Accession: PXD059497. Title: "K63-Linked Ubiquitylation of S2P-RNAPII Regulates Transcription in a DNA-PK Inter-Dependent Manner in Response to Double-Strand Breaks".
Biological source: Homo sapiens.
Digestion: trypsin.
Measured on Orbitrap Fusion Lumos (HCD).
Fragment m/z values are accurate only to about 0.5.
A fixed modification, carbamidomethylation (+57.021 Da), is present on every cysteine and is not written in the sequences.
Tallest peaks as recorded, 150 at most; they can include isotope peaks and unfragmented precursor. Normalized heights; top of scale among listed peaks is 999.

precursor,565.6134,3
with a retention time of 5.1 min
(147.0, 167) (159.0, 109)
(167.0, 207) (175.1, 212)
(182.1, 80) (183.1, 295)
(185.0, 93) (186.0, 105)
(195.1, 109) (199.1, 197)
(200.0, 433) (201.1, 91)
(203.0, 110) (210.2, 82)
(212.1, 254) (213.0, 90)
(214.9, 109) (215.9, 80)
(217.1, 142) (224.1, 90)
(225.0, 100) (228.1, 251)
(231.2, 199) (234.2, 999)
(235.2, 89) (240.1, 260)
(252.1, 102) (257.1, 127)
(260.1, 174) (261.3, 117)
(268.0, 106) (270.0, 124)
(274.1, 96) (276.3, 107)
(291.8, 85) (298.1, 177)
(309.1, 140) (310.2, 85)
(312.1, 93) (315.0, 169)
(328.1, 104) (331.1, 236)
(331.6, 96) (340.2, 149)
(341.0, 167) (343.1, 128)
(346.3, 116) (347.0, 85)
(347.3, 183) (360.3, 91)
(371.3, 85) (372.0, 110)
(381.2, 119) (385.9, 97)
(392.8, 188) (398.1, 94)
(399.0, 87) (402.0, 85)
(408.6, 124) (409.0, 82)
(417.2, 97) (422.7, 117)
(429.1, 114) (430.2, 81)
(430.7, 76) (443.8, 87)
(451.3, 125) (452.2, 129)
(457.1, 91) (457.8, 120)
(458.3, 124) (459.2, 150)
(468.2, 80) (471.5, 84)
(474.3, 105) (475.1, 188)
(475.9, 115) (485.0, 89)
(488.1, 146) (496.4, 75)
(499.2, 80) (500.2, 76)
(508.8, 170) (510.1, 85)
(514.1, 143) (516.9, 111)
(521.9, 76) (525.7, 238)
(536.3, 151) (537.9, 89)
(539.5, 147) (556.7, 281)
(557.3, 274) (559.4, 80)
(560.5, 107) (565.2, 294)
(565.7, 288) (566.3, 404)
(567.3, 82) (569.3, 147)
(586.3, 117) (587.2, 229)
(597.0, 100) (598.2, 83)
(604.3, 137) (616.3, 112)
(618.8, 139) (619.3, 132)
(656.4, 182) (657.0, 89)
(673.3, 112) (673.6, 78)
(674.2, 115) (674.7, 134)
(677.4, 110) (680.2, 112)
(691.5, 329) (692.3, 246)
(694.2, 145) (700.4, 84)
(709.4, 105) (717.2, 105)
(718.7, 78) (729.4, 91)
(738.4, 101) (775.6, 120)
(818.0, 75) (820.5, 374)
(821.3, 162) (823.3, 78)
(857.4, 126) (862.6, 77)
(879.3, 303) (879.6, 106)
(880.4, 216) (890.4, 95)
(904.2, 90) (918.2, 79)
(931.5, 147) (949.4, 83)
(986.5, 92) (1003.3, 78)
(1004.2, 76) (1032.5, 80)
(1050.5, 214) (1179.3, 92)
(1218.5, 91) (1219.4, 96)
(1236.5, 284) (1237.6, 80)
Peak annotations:
147.0  y1
234.2  y2
347.3  y3
604.3  y5
691.5  y6
820.5  y7
949.4  y8
1050.5  y9
1236.5  y11
618.8  y11²⁺
718.7  y13²⁺
260.1  b2
331.1  b3
459.2  b4
1032.5  y9-H2O
499.2  b5-NH3
821.3  y7 13C
1237.6  y11 13C
Putative peptide: MKAQGETEESEKLSK (almost certain, 99%)
PTMs: none | Molecular formula: C69H119N19O28S | Theoretical neutral mass: 1693.8193 Da | Precursor error: -0.5 ppm | Bond coverage: 11 of 14 | Neutral mass: 1693.818 Da | Order taken from the database: M1-K2, G5-E6, E11-K12